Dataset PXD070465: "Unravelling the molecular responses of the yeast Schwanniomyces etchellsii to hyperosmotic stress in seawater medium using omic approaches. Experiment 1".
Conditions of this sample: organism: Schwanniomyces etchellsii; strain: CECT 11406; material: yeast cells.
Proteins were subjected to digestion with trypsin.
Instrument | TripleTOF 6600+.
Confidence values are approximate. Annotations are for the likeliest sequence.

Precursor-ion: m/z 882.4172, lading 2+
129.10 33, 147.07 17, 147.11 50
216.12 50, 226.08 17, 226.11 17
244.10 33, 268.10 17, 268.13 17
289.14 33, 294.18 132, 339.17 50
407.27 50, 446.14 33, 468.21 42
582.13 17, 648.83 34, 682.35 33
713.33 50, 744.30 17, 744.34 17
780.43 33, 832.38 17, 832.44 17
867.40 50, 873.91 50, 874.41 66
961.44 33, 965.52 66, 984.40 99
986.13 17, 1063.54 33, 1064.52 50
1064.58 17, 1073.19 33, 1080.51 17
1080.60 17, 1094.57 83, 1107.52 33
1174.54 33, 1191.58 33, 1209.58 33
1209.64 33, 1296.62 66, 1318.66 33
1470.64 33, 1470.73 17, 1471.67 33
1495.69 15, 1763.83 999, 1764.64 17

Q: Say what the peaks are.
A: 1763.83 p | 294.18 y2 | 984.40 b9 | 1094.57 y9 | 965.52 y8 | 1296.62 y11 | 339.17 b3 | 407.27 y3 | 713.33 y12 2+ | 873.91 p-NH3 2+ | 468.21 b4 | 780.43 y6 | 1191.58 y10-H2O | 1209.58 y10 | 1470.64 b13

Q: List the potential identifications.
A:
* [-17.0265]-QINESDENAMNKIFK (very strong)

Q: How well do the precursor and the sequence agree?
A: Theory gives m/z 882.4171; the error is then +0.1 ppm.

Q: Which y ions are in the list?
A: y2, y3, y6, y8, y9, y10, y11 and y12.

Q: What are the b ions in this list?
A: b3, b4, b9 and b13.

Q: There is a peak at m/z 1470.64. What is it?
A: What appears at m/z 1470.64 is b13, namely the first 13 residues (QINESDENAMNKI), charge 1+.